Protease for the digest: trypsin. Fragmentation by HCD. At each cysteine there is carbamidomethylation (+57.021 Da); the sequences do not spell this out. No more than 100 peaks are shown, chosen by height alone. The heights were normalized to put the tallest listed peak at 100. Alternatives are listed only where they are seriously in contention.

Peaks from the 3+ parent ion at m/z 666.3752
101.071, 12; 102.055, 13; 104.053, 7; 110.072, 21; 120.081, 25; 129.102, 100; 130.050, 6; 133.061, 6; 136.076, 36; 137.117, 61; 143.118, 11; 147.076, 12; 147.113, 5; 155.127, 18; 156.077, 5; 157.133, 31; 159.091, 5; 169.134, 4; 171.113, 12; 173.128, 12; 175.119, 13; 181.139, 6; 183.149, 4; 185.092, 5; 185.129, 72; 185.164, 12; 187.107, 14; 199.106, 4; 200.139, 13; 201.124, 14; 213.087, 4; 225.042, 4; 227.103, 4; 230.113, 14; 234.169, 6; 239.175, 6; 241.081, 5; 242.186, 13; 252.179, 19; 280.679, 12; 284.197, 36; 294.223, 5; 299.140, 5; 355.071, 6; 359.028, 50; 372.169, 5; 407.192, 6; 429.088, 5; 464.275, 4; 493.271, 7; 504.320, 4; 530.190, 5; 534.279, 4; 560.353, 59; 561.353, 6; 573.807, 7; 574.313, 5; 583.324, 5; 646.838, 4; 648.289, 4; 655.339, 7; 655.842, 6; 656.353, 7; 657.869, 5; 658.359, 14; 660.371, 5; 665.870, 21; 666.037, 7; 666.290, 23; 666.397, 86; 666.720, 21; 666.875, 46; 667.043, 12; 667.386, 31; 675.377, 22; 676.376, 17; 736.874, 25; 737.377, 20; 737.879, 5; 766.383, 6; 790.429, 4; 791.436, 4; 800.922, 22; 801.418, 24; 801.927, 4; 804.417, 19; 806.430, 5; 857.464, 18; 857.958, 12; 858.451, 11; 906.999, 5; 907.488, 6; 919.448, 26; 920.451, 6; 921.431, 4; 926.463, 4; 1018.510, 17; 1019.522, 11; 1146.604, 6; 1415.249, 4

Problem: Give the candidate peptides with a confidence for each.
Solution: LAVLKYYKVDEN[Deamidated]GKISR 99%

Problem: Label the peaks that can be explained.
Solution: 175.12 y1 +R | 560.35 y5 | 280.68 y5++ | 675.38 y6 +N[Deamidated] | 804.42 y7 +E | 919.45 y8 +D | 1018.51 y9 +V | 1146.60 y10 +K | 573.81 y10++ | 655.34 y11++ +Y | 736.87 y12++ +Y | 800.92 y13++ +K | 857.46 y14++ +L | 907.00 y15++ +V | 185.13 b2 +LA | 284.20 b3 +V | 658.36 y6-NH3 | 646.84 y11-NH3++ | 157.13 a2 | 660.37 prec-H2O+++ | 504.32 int VLKY | 583.32 int KYYK | 102.06 E immonium | 136.08 Y immonium | 561.35 y5 isotope | 574.31 y10++ isotope | 655.84 y11++ isotope | 676.38 y6 isotope | 737.38 y12++ isotope | 737.88 y12++ 2nd isotope | 801.42 y13++ isotope | 801.93 y13++ 2nd isotope | 857.96 y14++ isotope | 920.45 y8 isotope | 1019.52 y9 isotope

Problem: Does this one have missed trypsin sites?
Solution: Missed cleavage count: 3; located after K5, K8 and K14.